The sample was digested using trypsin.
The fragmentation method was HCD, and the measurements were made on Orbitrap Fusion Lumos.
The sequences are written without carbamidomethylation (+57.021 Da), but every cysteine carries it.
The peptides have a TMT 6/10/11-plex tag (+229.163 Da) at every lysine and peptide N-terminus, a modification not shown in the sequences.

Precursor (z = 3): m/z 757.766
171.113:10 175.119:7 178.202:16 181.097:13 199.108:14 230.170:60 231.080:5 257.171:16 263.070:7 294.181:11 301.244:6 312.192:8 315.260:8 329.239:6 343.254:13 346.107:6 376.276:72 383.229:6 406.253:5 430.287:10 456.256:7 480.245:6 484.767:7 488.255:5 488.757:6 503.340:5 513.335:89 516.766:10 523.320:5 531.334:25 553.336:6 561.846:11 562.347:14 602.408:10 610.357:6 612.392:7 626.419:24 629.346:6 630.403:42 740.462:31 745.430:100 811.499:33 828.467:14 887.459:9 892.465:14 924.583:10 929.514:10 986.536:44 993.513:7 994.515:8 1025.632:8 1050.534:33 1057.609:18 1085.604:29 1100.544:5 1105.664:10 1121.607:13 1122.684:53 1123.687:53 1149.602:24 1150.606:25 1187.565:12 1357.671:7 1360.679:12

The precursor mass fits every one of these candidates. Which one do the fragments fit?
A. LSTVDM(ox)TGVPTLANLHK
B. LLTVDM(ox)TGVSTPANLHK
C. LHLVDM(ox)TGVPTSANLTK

A, i.e. LSTVDM(ox)TGVPTLANLHK. The counts of b and y ions that match are 20 for A, 8 for B and 2 for C.

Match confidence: 0.99
Fragment annotation:
ion	m/z
internal PT-CO	171.113
internal PT-H2O	181.097
internal PT	199.108
cleaved tag	230.170
y2++	257.171
internal DM(ox)	263.070
internal PTL-H2O	294.181
internal PTL	312.192
a1	315.260
b1	343.254
y1	376.276
internal PTLA	383.229
y5++	406.253
b2	430.287
a3	503.340
y2	513.335
b3	531.334
y8-NH3++	553.336
y8++	561.846
y8++ 13C	562.347
a4	602.408
internal PTLANL	610.357
b4-H2O	612.392
y3	626.419
b4	630.403
y4	740.462
b5	745.430
y5	811.499
b6-CH4SO	828.467
b6	892.465
y6	924.583
b7-CH4SO	929.514
b8-CH4SO	986.536
b7	993.513
y7	1025.632
b8	1050.534
b9-CH4SO	1085.604
y8-NH3	1105.664
a9	1121.607
y8	1122.684
y8 13C	1123.687
b9	1149.602
b9 13C	1150.606
Probable co-eluting peptide: VNADEVGGEALGR (2+, m/z 758.40): y1 175.119, b4 629.346, y9 887.459, b9 1100.544, y12 1187.565